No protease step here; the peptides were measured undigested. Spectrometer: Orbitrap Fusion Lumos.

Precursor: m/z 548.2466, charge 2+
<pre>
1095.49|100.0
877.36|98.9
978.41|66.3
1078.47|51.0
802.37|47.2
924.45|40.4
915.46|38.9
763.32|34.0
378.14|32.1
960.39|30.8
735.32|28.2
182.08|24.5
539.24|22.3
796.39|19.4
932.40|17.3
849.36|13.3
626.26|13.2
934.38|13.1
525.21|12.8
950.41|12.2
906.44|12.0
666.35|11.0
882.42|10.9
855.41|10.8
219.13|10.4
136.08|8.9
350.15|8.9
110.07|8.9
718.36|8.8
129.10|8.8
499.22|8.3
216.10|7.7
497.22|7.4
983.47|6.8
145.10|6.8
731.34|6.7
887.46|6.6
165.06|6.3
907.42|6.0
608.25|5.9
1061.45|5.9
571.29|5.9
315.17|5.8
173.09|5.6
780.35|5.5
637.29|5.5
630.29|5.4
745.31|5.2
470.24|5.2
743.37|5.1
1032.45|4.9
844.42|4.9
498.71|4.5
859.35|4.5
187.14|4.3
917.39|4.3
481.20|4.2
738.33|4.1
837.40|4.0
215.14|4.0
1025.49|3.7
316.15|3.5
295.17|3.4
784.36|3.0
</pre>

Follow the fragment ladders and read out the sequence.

The uncharged mass of the precursor at m/z 548.2466 (2+) is 1094.479 Da.

The y-ion series, read from the C-terminus, with a start of 19.018 (water plus a proton):
y2 219.13: +200.11 = a gap that could be L/I + S, or T + V
y4 470.24: +251.11 = a gap that could be H + N
y5 571.29: +101.05 = T
y6 718.36: +147.07 = F
y7 855.41: +137.05 = H
From the last y ion up to MH+: 240.08 = a gap that could be C + H

From the N-terminus, the b series, with one proton (1.007) as its origin:
b? 378.14: +377.13 = a gap of unknown composition
b? 525.21: +147.07 = F
b? 626.26: +101.05 = T
b? 763.32: +137.06 = H
b? 877.36: +114.04 = N
b? 978.41: +101.05 = T
Remaining mass between the last b ion and MH+ - H2O: 99.07 = V

These singly charged ions give only part of the sequence: {240.08}HFTHNTV.

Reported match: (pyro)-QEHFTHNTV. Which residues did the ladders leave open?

- (pyro)-QE: calculated 240.075, observed 240.08
Calculated mass 1094.478 Da; observed 1094.479 Da.

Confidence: secure, 99%
Annotation: parent = 1095.49; b7 = 877.36; b8 = 978.41; b6 = 763.32; b3 = 378.14; b8-H2O = 960.39; a6 = 735.32; parent-H2O 2+ = 539.24; a7 = 849.36; b5 = 626.26; b4 = 525.21; a8 = 950.41; y7 = 855.41; y2 = 219.13; a3 = 350.15; imm. H = 110.07; y6 = 718.36; a4 = 497.22; b5-H2O = 608.25; y5 = 571.29; y3-H2O = 315.17; b6-H2O = 745.31; y4 = 470.24; b7-H2O = 859.35; y7-H2O = 837.40; y3-NH3 = 316.15
Probably mixed in: ATQERTDLY/2 at m/z 548.77, with b2 = 173.09; y1 = 182.08; y2 = 295.17; y6 = 796.39; b7 = 802.37; b8 = 915.46; y7 = 924.45; y8 = 1025.49